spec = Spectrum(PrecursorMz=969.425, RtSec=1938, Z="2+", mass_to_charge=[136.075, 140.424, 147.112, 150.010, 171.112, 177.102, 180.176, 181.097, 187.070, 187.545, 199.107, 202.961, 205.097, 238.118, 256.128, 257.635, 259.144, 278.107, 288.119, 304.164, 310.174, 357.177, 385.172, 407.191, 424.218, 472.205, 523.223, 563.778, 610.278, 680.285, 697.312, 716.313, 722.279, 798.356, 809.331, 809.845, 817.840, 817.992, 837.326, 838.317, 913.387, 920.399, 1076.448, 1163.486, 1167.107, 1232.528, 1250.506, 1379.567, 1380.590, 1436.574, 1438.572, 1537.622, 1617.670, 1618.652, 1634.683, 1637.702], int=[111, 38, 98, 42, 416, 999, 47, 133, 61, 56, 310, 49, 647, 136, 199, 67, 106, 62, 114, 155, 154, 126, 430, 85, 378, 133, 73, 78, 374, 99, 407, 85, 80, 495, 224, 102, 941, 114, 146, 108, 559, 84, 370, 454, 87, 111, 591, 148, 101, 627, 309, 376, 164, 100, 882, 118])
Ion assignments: [(147.112, "y1 +K"), (310.174, "y2 +Y"), (424.218, "y3 +N"), (610.278, "y5 +GE"), (697.312, "y6 +S"), (798.356, "y7 +T"), (913.387, "y8 +D"), (1076.448, "y9 +Y"), (1163.486, "y10 +S"), (1250.506, "y11 +S"), (1379.567, "y12 +E"), (1436.574, "y13 +G"), (1537.622, "y14 +T"), (1634.683, "y15 +P"), (817.840, "y15 2+"), (205.097, "b2 +GF"), (304.164, "b3 +V"), (407.191, "y3-NH3"), (680.285, "y6-NH3"), (809.331, "y15-NH3 2+"), (177.102, "a2"), (171.112, "internal-PT-CO"), (181.097, "internal-PT-H2O"), (187.070, "internal-GE"), (199.107, "internal-PT"), (238.118, "internal-PTG-H2O"), (256.128, "internal-PTG"), (288.119, "internal-TGE"), (385.172, "internal-PTGE"), (472.205, "internal-PTGES"), (136.075, "Imm-Y")]
Hits:
  GFVPTGESSYDTSGENYK (prob. 0.99)
Modifications: none
Monoisotopic mass: 1936.8327 Da

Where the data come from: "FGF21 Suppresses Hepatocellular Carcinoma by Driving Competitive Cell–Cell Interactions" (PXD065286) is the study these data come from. Organism: Canis lupus familiaris. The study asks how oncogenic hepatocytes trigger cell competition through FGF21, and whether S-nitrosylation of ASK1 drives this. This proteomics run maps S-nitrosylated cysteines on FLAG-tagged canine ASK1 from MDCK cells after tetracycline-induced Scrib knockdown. Conditions of this sample: strain: MDCK; material: cells; genotype: FLAG-tagged ASK1 stable expression with tetracycline-inducible Scrib shRNA; extract: biotin switch, anti-FLAG immunoprecipitation of ASK1, trypsin digest. Digestion protease: trypsin. Data acquired on Q Exactive.